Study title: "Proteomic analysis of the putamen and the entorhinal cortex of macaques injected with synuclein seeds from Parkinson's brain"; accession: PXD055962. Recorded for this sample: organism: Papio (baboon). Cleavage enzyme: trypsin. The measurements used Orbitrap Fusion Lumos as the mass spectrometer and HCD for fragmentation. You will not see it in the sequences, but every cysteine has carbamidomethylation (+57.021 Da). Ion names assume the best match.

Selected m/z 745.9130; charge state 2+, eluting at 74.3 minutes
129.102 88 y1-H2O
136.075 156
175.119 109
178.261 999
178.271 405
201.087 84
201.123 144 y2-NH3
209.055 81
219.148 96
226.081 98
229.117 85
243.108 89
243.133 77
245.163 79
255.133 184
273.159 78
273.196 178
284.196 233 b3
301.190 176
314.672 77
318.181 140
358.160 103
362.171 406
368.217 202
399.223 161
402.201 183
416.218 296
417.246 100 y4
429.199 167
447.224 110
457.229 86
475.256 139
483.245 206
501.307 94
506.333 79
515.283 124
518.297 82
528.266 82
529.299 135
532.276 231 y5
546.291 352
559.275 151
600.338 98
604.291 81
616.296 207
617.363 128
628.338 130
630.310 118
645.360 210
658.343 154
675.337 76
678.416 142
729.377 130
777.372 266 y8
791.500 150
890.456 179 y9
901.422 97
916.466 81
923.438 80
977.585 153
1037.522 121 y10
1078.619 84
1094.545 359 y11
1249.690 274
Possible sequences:
1. LGILGFLSTGDQAAK [0.99]
Molecular formula: C67H111N17O21 | Precursor mass error: -1.7 ppm | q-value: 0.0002 | Observed mass: 1489.811 Da | Stretches of unproven order: L1-I3, S8-G10, Q12-K15